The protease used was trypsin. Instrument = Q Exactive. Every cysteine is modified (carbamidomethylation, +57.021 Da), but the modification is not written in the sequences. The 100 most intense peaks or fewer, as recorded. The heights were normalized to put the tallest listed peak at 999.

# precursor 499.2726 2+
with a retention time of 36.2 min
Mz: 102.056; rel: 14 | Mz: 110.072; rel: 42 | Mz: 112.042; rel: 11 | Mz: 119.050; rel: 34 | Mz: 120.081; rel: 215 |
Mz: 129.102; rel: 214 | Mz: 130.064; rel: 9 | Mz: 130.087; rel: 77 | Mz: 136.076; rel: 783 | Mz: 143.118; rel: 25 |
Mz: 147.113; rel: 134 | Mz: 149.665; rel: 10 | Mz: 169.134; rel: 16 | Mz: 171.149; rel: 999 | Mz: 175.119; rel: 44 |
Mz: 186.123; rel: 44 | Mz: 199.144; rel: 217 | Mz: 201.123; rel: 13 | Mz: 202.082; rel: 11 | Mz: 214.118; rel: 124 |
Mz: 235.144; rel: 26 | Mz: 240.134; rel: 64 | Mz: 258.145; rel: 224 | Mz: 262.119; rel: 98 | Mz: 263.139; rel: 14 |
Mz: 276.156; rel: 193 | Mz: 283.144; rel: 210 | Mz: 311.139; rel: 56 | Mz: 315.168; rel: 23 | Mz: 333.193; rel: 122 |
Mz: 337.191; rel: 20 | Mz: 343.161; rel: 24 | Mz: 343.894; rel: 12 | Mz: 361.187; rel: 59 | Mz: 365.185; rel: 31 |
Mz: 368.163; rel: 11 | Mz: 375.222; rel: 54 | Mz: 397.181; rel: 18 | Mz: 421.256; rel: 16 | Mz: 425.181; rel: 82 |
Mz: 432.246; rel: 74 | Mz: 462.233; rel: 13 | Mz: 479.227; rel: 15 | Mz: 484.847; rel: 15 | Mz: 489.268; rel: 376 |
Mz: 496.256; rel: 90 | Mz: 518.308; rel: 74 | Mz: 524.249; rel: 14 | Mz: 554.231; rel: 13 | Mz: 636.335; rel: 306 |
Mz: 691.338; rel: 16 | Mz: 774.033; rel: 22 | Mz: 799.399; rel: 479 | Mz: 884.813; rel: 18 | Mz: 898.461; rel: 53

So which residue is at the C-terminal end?
Lysine (K)

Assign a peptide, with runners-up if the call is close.
1. VVYFGGVEK, probability 99%

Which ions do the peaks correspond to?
{"102.056": "immonium E", "120.081": "immonium F", "129.102": "y1-H2O", "130.087": "y1-NH3", "136.076": "immonium Y", "147.113": "y1", "171.149": "a2", "199.144": "b2", "214.118": "internal-GGV", "235.144": "internal-VY-CO", "258.145": "y2-H2O", "262.119": "internal-FGG", "263.139": "internal-VY", "276.156": "y2", "283.144": "internal-YF-CO", "311.139": "internal-YF", "343.161": "internal-GGVE", "361.187": "internal-FGGV", "368.163": "internal-YFG", "375.222": "y3", "425.181": "internal-YFGG", "432.246": "y4", "489.268": "y5", "636.335": "y6", "799.399": "y7", "898.461": "y8"}

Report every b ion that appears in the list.
b2.

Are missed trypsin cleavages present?
There are none.

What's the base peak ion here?
What appears at m/z 171.149 is a2, namely the first 2 residues (VV), charge 1+, minus CO.

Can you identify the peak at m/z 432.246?
m/z 432.246 = y4; the last 4 residues (GVEK), charge 1+.